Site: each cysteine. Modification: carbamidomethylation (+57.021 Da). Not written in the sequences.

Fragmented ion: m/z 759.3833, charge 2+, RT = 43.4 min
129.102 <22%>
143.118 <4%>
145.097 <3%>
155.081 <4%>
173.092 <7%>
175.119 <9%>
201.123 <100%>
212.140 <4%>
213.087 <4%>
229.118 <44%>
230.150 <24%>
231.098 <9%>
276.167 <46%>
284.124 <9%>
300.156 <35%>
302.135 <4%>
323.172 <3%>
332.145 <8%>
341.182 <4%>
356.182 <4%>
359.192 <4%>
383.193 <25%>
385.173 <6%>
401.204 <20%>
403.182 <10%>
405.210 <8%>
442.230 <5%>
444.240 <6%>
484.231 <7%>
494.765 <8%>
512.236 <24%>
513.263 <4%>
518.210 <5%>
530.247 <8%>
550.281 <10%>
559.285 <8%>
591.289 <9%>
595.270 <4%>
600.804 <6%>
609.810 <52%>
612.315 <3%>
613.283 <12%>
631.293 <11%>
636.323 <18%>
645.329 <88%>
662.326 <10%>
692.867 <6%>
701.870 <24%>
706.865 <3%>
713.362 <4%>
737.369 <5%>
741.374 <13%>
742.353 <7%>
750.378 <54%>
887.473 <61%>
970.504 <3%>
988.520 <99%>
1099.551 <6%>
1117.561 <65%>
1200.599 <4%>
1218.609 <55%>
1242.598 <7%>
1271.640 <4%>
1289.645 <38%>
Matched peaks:
ion	m/z
y1 +R	175.119
y2 +T	276.167
y3 +E	405.210
y4 +W	591.289
y5 +A	662.326
y7 +KP	887.473
y7++	444.240
y8 +T	988.520
y8++	494.765
y9 +E	1117.561
y9++	559.285
y10 +T	1218.609
y10++	609.810
y11 +A	1289.645
y11++	645.329
y12++ +I	701.870
b2 +DI	229.118
b3 +A	300.156
b4 +T	401.204
b5 +E	530.247
b6 +T	631.293
b11	1242.598
y8-H2O	970.504
y9-H2O	1099.551
y9-H2O++	550.281
y10-H2O	1200.599
y10-H2O++	600.804
y11-H2O	1271.640
y11-H2O++	636.323
y12-H2O++	692.867
b4-H2O	383.193
b5-H2O	512.236
b6-H2O	613.283
b7-H2O	741.374
a2	201.123
p-H2O++	750.378
int. AT-CO	145.097
int. AT-H2O	155.081
int. AT	173.092
int. TK-H2O	212.140
int. TE-H2O	213.087
int. TK	230.150
int. TE	231.098
int. ATE-H2O	284.124
int. ATE	302.135
int. TET	332.145
int. ETK-H2O	341.182
int. ETK	359.192
int. ATET	403.182
Proposed peptides:
1. DIATETKPAWETR, very strong, 99%
Calculated monoisotopic mass: 1516.7522 Da
Precursor mass error: -0.1 ppm
Backbone bonds with an ion: 11 of 12
Source protein: Translocase of chloroplast 34 (TOC34, Q41009)
Taxon: Pisum sativum
Neutral mass: 1516.752 Da
Residues the ladder does not order: K7-P8

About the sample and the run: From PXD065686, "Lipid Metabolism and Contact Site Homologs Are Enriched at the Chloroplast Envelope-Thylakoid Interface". This one is from Lathyrus oleraceus. The peptides come from proteins digested with trypsin. Data acquired on Orbitrap Eclipse.